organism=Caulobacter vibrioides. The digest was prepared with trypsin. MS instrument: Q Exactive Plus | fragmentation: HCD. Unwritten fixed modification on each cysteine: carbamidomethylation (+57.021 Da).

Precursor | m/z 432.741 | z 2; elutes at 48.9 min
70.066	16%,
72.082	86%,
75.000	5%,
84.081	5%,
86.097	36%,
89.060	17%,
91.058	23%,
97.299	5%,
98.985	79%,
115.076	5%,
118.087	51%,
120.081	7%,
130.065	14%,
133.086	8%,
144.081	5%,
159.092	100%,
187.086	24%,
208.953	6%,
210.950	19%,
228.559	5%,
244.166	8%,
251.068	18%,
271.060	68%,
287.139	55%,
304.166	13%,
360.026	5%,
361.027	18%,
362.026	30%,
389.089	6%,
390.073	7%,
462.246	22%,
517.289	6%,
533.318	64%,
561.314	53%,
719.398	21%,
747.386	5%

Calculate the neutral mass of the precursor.
That works out to 863.467 Da: (m/z − 1.00728) × 2.

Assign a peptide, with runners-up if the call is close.
RGFTVWV (probable)

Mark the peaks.
Imm-W at 159.092 | Imm-V at 72.082 | a5 at 533.318 | b5 at 561.314 | y1 at 118.087 | b4 at 462.246 | a6 at 719.398 | y2 at 304.166 | Imm-F at 120.081 | b6 at 747.386

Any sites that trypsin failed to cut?
1 left uncut: after R1.

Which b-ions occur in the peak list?
b4, b5 and b6.